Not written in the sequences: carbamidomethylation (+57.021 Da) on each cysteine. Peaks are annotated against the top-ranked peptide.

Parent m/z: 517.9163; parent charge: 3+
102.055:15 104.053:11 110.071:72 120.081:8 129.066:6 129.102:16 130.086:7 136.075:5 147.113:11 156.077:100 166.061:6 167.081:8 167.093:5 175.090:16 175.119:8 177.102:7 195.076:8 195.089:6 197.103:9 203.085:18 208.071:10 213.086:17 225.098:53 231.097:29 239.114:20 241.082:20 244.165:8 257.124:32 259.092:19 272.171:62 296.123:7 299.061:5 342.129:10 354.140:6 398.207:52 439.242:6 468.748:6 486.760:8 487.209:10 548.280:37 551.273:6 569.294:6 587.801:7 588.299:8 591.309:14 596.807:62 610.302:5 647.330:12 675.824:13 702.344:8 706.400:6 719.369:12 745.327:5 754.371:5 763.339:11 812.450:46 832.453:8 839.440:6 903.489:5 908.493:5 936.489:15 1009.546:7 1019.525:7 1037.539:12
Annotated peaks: y1 +H at 156.077; y2 +T at 257.124; y2^2+ at 129.066; y4 +TE at 487.209; y7 +PAV at 754.371; y10^2+ +GQR at 548.280; y11^2+ +P at 596.807; y11^3+ at 398.207; y12^2+ +T at 647.330; b2 +EE at 259.092; y2-18 at 239.114; y11-18^2+ at 587.801; y11-17^2+ at 588.299; b2-18 at 241.082; b3-18 at 342.129; a1 at 102.055; a2 at 231.097; internal PGQR at 439.242; imm H at 110.071
Peptide call: EETPGQRPAVTETH, probability 99%
Calculated monoisotopic mass: 1550.7325 Da
Share of listed intensity explained: 50%
Bond coverage: 7 of 13
Species: Homo sapiens
Residues the ladder does not order: G5-R7, P8-V10, T11-E12

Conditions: Sample: Homo sapiens. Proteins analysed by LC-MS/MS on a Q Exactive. Conditions of this sample: method: Q Exactive, LC-MS/MS. Tandem mass spectra were obtained by HCD.